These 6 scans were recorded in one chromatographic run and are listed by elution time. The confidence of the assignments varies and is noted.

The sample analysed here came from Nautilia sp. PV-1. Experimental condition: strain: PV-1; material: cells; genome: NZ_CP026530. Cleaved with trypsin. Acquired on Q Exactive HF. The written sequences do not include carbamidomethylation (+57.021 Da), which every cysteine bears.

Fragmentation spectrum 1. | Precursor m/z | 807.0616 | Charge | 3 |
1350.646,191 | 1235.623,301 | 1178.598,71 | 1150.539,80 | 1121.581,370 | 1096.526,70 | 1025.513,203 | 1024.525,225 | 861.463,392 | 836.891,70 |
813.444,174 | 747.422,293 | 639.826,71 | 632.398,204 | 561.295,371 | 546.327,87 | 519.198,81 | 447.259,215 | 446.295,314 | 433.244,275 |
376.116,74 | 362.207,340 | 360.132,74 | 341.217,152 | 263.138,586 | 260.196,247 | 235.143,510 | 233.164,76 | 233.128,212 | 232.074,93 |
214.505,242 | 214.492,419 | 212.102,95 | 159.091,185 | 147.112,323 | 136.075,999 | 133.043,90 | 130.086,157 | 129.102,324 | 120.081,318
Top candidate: YVVAIGACAYDGGPYNDSVSVIK selected as M+1
Confidence in the match: 99%
Bonds covered: 15 of 22
Peaks accounted for:
| m/z | ion |
|---|---|
| 129.102 | y1-H2O |
| 130.086 | y1-NH3 |
| 133.043 | immonium C(cam) |
| 136.075 | immonium Y |
| 147.112 | y1 |
| 212.102 | internal GGP |
| 232.074 | internal AC |
| 235.143 | a2 |
| 260.196 | y2 |
| 263.138 | b2 |
| 341.217 | internal VAIG |
| 360.132 | internal GACA |
| 362.207 | b3 |
| 433.244 | b4 |
| 446.295 | y4 |
| 546.327 | b5 |
| 561.295 | y10++ |
| 632.398 | y6 |
| 747.422 | y7 |
| 861.463 | y8 |
| 1024.525 | y9 |
| 1121.581 | y10 |
| 1178.598 | y11 |
| 1235.623 | y12 |
| 1350.646 | y13 |

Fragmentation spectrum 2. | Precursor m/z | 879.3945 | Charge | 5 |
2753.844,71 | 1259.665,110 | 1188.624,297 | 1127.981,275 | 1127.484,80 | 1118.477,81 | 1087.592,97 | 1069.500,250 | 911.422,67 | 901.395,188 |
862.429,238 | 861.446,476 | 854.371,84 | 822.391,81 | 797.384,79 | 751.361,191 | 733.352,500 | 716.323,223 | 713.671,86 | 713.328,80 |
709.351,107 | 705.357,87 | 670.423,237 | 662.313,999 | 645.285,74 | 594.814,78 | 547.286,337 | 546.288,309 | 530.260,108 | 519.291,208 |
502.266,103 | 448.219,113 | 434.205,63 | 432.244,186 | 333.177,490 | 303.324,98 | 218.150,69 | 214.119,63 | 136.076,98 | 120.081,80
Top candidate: FNQHTSWPVQAGHGCIGCSEPDFWDSMAPYEEPLANKK selected as M+2
Confidence in the match: 60%
Peaks accounted for:
| m/z | ion |
|---|---|
| 120.081 | immonium F |
| 136.076 | immonium Y |
| 546.288 | y9++ |
| 594.814 | y10++ |
| 670.423 | y6 |
| 713.328 | y18+++ |
| 854.371 | b15++ |
| 901.395 | b7 |
| 1069.500 | y18++ |
| 1118.477 | b20-H2O++ |
| 1127.484 | b20++ |
| 1127.981 | b20++ isotope |
| 1188.624 | y10 |
| 1259.665 | y11 |

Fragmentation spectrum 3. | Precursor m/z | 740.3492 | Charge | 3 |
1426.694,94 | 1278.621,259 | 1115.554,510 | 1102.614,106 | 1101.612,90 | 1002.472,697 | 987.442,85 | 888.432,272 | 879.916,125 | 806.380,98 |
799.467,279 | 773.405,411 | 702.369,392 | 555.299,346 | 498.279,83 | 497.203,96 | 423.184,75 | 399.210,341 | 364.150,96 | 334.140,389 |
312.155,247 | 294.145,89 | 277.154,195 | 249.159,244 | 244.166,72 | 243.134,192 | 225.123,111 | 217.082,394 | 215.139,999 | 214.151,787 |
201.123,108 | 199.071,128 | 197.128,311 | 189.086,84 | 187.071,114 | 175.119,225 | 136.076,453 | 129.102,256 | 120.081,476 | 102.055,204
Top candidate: ELSEFGEFYINDAFGVSHR selected as M+2
Confidence in the match: 99%
Bonds covered: 13 of 18
Peaks accounted for:
| m/z | ion |
|---|---|
| 102.055 | a1 |
| 120.081 | immonium F |
| 136.076 | immonium Y |
| 175.119 | y1 |
| 187.071 | internal GE |
| 189.086 | internal SE-CO |
| 199.071 | internal SE-H2O |
| 201.123 | internal LS |
| 215.139 | a2 |
| 217.082 | internal SE |
| 225.123 | b2-H2O |
| 243.134 | b2 |
| 249.159 | internal YI-CO |
| 277.154 | internal YI |
| 312.155 | b3-H2O |
| 334.140 | internal EFG |
| 364.150 | internal SEF |
| 399.210 | y3 |
| 497.203 | internal GEFY |
| 498.279 | y4 |
| 555.299 | y5 |
| 702.369 | y6 |
| 773.405 | y7 |
| 806.380 | y14++ |
| 879.916 | y15++ |
| 888.432 | y8 |
| 1002.472 | y9 |
| 1115.554 | y10 |
| 1278.621 | y11 |

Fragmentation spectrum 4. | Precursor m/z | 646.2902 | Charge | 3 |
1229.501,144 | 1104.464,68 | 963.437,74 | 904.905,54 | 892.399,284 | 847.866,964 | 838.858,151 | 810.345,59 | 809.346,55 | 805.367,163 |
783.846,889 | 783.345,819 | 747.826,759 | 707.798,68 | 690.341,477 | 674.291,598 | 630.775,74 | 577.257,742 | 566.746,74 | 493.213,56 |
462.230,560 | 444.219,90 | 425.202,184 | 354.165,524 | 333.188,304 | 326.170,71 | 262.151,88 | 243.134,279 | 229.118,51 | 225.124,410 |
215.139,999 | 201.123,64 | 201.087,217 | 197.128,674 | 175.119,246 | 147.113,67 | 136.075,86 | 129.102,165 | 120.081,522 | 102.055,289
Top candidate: ELEAFSQFASDLDEASR + a sodium ion in place of a proton (+21.982 Da) (site open)
Confidence in the match: 90%
Peaks accounted for:
| m/z | ion |
|---|---|
| 102.055 | a1 |
| 120.081 | immonium F |
| 175.119 | y1 |
| 201.087 | internal EA |
| 201.123 | internal LD-CO |
| 215.139 | a2 |
| 225.124 | b2-H2O |
| 229.118 | internal LD |
| 243.134 | b2 |
| 262.151 | y2 |
| 333.188 | y3 |
| 354.165 | b3-H2O |
| 425.202 | b4-H2O |
| 444.219 | y4-H2O |
| 462.230 | y4 |
| 493.213 | y9++ |
| 566.746 | y10++ |
| 577.257 | y5 |
| 630.775 | y11++ |
| 674.291 | y12++ |
| 690.341 | y6 |
| 747.826 | y13++ |
| 783.345 | y14++ |
| 783.846 | y14++ isotope |
| 805.367 | b7 |
| 809.346 | y7-H2O |
| 838.858 | y15-H2O++ |
| 847.866 | y15++ |
| 1229.501 | b11-H2O |

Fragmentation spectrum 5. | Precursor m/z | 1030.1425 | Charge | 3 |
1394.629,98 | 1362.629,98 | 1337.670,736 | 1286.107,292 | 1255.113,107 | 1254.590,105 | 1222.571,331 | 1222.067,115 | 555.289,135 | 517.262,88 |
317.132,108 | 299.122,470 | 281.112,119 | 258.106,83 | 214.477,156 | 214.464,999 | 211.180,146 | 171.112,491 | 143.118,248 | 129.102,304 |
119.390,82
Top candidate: VAEGCGAEVM(+15.99)EYFYKPDINETINFFK selected as M+1
Confidence in the match: 60%
Peaks accounted for:
| m/z | ion |
|---|---|
| 129.102 | y1-H2O |
| 143.118 | a2 |
| 171.112 | b2 |
| 258.106 | internal AEG |
| 555.289 | y4 |
| 1222.067 | y19++ |
| 1222.571 | y19++ isotope |
| 1286.107 | y21++ |
| 1337.670 | y11 |
| 1362.629 | y23-CH4SO++ |
| 1394.629 | y23++ |

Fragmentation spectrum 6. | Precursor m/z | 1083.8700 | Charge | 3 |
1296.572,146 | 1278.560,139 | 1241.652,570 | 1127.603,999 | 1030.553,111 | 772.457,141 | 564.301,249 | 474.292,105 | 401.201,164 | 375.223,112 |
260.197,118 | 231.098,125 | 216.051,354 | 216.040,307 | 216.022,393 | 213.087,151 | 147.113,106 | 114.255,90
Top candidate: (+42.01)-TSIGLNDYENFIQTDAAINPGNSGGALVDLK
Confidence in the match: 40%
Peaks accounted for:
| m/z | ion |
|---|---|
| 147.113 | y1 |
| 213.087 | b2-H2O |
| 231.098 | b2 |
| 260.197 | y2 |
| 375.223 | y3 |
| 401.201 | b4 |
| 474.292 | y4 |
| 564.301 | y12++ |
| 772.457 | y8 |
| 1030.553 | y11 |
| 1127.603 | y12 |
| 1241.652 | y13 |
| 1278.560 | b11-H2O |
| 1296.572 | b11 |